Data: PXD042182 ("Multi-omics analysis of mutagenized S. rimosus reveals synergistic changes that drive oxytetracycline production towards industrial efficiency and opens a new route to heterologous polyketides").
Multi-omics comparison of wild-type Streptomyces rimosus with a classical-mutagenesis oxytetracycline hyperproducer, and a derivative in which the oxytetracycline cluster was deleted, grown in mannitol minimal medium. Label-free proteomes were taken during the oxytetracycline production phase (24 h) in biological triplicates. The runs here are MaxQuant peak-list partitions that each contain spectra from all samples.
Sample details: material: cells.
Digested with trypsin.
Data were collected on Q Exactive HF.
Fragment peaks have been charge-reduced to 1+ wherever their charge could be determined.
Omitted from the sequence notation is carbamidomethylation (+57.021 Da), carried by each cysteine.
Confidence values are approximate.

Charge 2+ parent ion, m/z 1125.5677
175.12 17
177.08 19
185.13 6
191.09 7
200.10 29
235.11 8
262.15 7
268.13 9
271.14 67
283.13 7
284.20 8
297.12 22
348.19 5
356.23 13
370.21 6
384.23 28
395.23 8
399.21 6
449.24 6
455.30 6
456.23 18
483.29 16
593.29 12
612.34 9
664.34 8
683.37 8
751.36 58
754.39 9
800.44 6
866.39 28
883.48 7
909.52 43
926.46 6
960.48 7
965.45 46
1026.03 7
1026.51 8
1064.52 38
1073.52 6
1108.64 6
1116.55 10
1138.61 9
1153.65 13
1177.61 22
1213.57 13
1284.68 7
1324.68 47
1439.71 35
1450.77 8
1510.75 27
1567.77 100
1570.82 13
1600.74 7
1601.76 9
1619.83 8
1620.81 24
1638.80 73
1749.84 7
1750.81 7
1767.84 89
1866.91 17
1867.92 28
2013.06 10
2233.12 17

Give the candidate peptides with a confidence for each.
AQALVEAGADFLVVDSAHGHSR
Conf.: very strong

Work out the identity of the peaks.
- y1, 175.12
- y2, 262.15
- y3, 399.21
- y4, 456.23
- y5, 593.29
- y6, 664.34
- y7, 751.36
- y8, 866.39
- y9, 965.45
- y10, 1064.52
- y11, 1177.61
- y12, 1324.68
- y13, 1439.71
- y14, 1510.75
- y15, 1567.77
- y16, 1638.80
- y17, 1767.84
- y18, 1866.91
- y20++, 1026.03
- b2, 200.10
- b3, 271.14
- b4, 384.23
- b5, 483.29
- b6, 612.34
- b7, 683.37
- b10, 926.46
- b11, 1073.52
- y16-H2O, 1620.81
- y17-H2O, 1749.84
- y17-NH3, 1750.81
- a4, 356.23
- a5, 455.30
- internal AL, 185.13
- internal ALV, 284.20
- y18 isotope, 1867.92

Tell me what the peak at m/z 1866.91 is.
Assignment for m/z 1866.91: y18, i.e. the last 18 residues (VEAGADFLVVDSAHGHSR), charge 1+.

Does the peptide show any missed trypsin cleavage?
Zero.